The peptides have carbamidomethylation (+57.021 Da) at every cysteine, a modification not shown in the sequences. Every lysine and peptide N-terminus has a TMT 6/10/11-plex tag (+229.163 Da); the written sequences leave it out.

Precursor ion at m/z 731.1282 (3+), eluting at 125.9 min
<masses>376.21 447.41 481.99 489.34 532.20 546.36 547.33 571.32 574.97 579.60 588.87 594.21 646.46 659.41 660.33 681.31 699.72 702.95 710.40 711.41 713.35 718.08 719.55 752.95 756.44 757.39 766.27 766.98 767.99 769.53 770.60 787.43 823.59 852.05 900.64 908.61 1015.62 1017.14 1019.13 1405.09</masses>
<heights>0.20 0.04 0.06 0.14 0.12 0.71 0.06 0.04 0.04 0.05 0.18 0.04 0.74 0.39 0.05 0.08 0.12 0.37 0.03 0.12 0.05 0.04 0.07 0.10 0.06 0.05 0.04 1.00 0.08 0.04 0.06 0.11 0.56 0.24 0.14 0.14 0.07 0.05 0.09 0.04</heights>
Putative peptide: KFVETIDLQIGLK (0.99)
Modified residues: only the fixed ones
Molecular formula: C94[13C]12H178N19[15N]3O26
Monoisotopic mass: 2190.3596 Da
Precursor error: +1.4 ppm
Intensity explained: 81%
Backbone bonds with an ion: 9 of 12
Neutral mass: 2190.363 Da
Order not shown by the fragments: K1-E4
Ion assignments:
766.98	b9(2+)
646.46	b7(2+)
546.36	y3
823.59	b10(2+)
659.41	y4
702.95	b8(2+)
852.05	b11(2+)
376.21	y1
588.87	b6(2+)
489.34	y2
900.64	y6
908.61	b12(2+)
532.20	b5(2+)
787.43	y5
1015.62	y7
547.33	y3 isotope
481.99	b4(2+)
660.33	y4 isotope
769.53	y5-H2O

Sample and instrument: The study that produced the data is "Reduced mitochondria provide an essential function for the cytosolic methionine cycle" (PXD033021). Material from Paratrimastix pyriformis was analysed. Recorded for this sample: material: cells; tmt channels: differential centrifugation subcellular fractions (LOPIT). The protein sample was treated with trypsin for digestion. The mass spectrometer used was Orbitrap Fusion, with CID as the fragmentation method. MS2 resolution: low (0.5 m/z tolerance).